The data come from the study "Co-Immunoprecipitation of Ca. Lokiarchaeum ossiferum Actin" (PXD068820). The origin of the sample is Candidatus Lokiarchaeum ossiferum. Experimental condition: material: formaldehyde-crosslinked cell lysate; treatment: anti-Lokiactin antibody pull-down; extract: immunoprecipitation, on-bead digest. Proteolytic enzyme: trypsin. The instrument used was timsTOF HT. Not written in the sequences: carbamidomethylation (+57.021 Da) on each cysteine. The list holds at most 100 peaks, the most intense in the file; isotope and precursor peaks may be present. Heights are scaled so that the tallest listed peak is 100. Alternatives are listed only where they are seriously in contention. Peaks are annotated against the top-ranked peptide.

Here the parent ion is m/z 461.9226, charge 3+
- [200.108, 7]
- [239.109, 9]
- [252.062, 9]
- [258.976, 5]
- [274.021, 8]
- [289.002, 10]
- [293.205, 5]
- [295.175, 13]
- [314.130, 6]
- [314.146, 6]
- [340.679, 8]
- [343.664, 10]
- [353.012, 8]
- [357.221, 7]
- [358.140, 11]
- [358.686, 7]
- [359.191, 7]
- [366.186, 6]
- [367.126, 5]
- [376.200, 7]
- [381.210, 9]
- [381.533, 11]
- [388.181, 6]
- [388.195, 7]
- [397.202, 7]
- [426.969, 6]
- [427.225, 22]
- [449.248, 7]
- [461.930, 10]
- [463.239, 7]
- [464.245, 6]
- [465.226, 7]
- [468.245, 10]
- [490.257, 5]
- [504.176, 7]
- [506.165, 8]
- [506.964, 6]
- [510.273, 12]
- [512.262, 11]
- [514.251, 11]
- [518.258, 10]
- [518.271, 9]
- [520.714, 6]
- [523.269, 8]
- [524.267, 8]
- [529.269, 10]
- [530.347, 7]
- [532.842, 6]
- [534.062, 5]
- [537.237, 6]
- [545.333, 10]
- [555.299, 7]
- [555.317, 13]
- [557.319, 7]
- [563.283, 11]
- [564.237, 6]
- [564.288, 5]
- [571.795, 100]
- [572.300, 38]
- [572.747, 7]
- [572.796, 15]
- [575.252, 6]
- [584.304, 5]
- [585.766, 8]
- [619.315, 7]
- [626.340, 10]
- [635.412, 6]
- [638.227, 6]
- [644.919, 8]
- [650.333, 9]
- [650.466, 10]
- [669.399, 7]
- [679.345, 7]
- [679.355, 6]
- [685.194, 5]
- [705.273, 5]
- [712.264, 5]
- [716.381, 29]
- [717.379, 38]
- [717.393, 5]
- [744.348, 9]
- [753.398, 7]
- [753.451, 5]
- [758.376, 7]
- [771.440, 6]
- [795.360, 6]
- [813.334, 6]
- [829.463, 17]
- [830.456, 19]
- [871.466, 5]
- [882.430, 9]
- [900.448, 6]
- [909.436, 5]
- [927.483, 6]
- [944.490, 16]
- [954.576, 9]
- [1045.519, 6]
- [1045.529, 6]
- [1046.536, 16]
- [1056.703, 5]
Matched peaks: y6 2+ at 358.69 | y6 2+ M+1 at 359.19 | y3 at 381.21 | y10 3+ at 381.53 | int(LPTH) at 449.25 | y4 at 518.27 | y9 2+ at 523.27 | int(PTDLP) at 524.27 | b5 at 555.32 | y10-NH3 2+ at 563.28 | y10 2+ at 571.80 | y10 2+ M+1 at 572.30 | y10 2+ M+2 at 572.80 | y5 at 619.32 | y6 at 716.38 | y7 at 829.46 | y8 at 944.49 | y9 at 1045.53
Best candidate: KIPTDLPTHFSK
Reliability: almost certain, 99%
Chemical formula: C64H102N16O18 | Calculated mass: 1382.7558 Da | Precursor mass error: -7.1 ppm | Matched intensity: 33% | Backbone bonds with an ion: 8 of 11 | From protein: 3',5'-cyclic adenosine monophosphate phosphodiesterase CpdA (NEF87_001014, A0ABY6HQI3) | Taxon: Candidatus Lokiarchaeum